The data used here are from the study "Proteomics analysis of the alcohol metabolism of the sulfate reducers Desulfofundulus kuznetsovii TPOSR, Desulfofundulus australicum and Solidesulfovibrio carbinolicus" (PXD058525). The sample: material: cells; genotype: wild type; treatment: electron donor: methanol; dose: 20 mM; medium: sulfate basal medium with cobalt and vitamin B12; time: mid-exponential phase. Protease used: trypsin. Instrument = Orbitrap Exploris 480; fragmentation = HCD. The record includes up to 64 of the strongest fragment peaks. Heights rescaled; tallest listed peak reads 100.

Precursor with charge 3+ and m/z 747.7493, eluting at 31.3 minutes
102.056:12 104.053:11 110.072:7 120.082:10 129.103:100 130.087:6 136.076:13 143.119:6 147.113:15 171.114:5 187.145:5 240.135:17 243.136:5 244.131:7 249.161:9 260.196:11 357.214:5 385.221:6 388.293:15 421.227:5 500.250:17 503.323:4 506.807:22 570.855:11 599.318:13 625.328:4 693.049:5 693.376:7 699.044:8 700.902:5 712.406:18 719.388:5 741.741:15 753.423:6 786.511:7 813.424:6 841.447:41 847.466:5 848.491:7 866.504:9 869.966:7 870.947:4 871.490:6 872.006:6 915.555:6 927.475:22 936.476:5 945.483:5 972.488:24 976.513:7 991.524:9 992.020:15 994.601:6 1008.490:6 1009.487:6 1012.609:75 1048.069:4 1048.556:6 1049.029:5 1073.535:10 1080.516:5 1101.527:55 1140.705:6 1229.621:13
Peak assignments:
147.113: y1 +K
260.196: y2 +L
388.293: y3 +K
503.323: y4 +D
786.511: y7 +GLI
915.555: y8 +E
1012.609: y9 +P
506.807: y9^2
1140.705: y10 +K
570.855: y10^2
700.902: y12^2 +ME
871.490: y15^2 +VLE
385.221: b3 +RID
500.250: b4 +D
599.318: b5 +V
712.406: b6 +L
841.447: b7 +E
421.227: b7^2
972.488: b8 +M
1101.527: b9 +E
1229.621: b10 +K
813.424: b14^2
869.966: b15^2 +I
927.475: b16^2 +D
991.524: b17^2 +K
1048.069: b18^2 +L
129.103: y1-H2O
130.087: y1-NH3
994.601: y9-H2O
1073.535: a9
741.741: prec-H2O^3
143.119: int. GL-CO
171.114: int. GL
243.136: int. LE
244.131: int. DK
357.214: int. IDK
102.056: imm. E
104.053: imm. M
992.020: b17^2 iso1
Top candidate: RIDDVLEMEKPEGLIDKLK
Match probability: 0.99
Also possible: none in contention
Modifications: none
Elemental formula: C98H169N25O32S
Mass error: +7.8 ppm
Bond coverage: 15 of 18
Measured neutral mass: 2240.226 Da